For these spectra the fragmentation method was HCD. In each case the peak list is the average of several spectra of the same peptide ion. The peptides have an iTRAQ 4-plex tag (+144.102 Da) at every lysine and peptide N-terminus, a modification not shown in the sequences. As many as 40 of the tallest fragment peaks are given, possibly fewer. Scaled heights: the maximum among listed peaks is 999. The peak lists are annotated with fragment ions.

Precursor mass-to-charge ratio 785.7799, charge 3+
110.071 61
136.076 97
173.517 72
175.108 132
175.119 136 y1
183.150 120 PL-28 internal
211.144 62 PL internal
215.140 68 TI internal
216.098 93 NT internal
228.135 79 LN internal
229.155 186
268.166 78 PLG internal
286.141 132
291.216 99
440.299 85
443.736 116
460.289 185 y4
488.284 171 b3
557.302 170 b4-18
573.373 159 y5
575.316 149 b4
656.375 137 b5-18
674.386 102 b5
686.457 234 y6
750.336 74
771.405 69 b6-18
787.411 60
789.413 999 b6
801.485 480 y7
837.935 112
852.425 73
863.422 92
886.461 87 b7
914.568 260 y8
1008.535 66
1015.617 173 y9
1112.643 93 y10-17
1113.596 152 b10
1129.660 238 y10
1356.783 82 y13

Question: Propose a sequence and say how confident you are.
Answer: TLESVDPLGGLNTIDILTAIR
Match probability: 0.99

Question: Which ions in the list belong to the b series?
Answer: b3, b4, b5, b6, b7 and b10.

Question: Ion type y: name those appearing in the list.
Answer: y1, y4, y5, y6, y7, y8, y9, y10 and y13.

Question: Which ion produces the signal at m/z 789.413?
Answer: At m/z 789.413: b6, corresponding to the first 6 residues (TLESVD), charge 1+.